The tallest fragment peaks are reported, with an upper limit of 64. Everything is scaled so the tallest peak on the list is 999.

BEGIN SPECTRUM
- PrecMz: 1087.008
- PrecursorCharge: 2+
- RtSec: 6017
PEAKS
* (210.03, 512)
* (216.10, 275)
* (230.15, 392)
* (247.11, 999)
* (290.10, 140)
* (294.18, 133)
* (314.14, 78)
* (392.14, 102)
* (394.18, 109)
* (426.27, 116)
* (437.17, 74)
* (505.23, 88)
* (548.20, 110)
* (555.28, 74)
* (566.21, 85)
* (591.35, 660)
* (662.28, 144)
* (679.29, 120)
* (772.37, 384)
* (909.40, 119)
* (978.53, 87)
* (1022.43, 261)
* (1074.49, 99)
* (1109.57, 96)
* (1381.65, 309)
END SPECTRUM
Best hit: SSDFELLC(cam)QDGTTQPVTKF - 0.90
Monoisotopic mass: 2172.0045 Da | Share of listed intensity explained: 35% | Backbone bonds with an ion: 8 of 18 | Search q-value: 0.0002 | Precursor neutral mass: 2172.001 Da | Termini: one end was not made by the enzyme | Residues whose order the peaks leave open: S1-D3, C8-D10, G11-Q14, P15-T17, K18-F19
Interpreted peaks:
mz,ion
290.10,b_3
294.18,y_2
392.14,internal DFE
426.27,internal PVTK
437.17,b_4
548.20,b_5-H2O
566.21,b_5
591.35,y_5
679.29,b_6
978.53,y_9
1381.65,y_12

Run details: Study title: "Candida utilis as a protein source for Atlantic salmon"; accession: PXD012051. Sample organism: Salmo salar. Sample details: material: blood plasma. Peptides were produced with trypsin as the protease. The instrument was Q Exactive.